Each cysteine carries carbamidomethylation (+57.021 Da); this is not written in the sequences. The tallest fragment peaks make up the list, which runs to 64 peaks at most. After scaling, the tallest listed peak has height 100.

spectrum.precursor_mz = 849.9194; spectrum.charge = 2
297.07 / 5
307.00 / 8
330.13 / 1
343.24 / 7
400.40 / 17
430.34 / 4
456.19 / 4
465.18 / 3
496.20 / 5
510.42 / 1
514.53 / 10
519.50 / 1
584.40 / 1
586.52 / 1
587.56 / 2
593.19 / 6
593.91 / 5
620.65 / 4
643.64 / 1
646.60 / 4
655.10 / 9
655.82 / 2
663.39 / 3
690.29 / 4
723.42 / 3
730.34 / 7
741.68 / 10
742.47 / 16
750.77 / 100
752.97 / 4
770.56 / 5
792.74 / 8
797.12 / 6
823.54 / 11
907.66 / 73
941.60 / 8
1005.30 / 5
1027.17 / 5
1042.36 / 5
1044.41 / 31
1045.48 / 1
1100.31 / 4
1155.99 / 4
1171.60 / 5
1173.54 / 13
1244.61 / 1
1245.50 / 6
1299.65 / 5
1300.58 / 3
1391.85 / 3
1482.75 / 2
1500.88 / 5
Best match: AKPSAAEHPSHGEGPAR (99%)
Theoretical neutral mass: 1697.8234 Da | Mass error: +0.5 ppm | From protein: 3'-5' RNA nuclease TATDN2 (TATDN2, Q93075) | Protein positions: 210-226 | Organism: Homo sapiens | Neutral mass: 1697.824 Da
Identified fragments: 750.77 [y15(2+)], 907.66 [y9], 1044.41 [y10], 400.40 [y4], 1173.54 [y11], 741.68 [y15-H2O(2+)], 655.10 [b7], 343.24 [y3], 1299.65 [b13], 297.07 [b3], 1300.58 [b13 isotope], 723.42 [y7], 1482.75 [y15-NH3], 1045.48 [y10 isotope]

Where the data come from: Organism(s): Homo sapiens. The sample: strain: MCF-7; material: cells; extract: immunoprecipitate, in-gel trypsin digest. Digested with trypsin. Fragments were measured at unit resolution, so match them within 0.5 m/z.